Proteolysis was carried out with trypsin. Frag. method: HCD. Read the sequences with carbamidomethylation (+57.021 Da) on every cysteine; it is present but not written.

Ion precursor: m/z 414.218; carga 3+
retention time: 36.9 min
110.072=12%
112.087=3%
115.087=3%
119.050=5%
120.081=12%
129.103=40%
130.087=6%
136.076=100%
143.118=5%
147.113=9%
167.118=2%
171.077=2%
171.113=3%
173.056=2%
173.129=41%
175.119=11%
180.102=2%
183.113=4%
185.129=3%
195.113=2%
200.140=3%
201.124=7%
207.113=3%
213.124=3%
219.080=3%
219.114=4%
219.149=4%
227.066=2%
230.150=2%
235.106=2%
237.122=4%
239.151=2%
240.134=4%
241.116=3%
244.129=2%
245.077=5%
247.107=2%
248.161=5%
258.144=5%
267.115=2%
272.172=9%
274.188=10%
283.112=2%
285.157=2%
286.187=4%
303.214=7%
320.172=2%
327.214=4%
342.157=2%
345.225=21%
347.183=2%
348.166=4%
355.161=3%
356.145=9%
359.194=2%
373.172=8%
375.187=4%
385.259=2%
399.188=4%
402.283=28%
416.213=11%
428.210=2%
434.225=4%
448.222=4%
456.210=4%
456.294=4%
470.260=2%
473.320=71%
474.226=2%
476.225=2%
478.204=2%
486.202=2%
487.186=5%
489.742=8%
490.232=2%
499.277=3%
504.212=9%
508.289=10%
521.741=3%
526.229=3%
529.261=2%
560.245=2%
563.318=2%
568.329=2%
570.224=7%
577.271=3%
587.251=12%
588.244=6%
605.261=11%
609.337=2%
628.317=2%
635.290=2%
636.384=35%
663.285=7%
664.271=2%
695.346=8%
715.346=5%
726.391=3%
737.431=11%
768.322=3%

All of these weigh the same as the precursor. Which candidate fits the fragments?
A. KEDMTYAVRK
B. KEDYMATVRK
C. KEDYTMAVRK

A, i.e. KEDMTYAVRK. b and y ion matches: 11 for A, 5 for B and 7 for C.

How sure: confident, 99%
Peak labels:
y1 +K 147.113
y2 +R 303.214
y3 +V 402.283
y4 +A 473.320
y5 +Y 636.384
y6 +T 737.431
b2 +KE 258.144
b3 +D 373.172
b4 +M 504.212
b5 +T 605.261
b6 +Y 768.322
y1-H2O 129.103
y1-NH3 130.087
y2-NH3 286.187
y3-NH3 385.259
y4-NH3 456.294
b2-H2O 240.134
b2-NH3 241.116
b3-H2O 355.161
b3-NH3 356.145
b4-H2O 486.202
b4-NH3 487.186
b5-H2O 587.251
a2 230.150
internal AV-CO 143.118
internal AV 171.113
internal YA-CO 207.113
internal ED-H2O 227.066
internal YA 235.106
internal ED 245.077
internal AVR 327.214
imm R-NH3 112.087
imm Y 136.076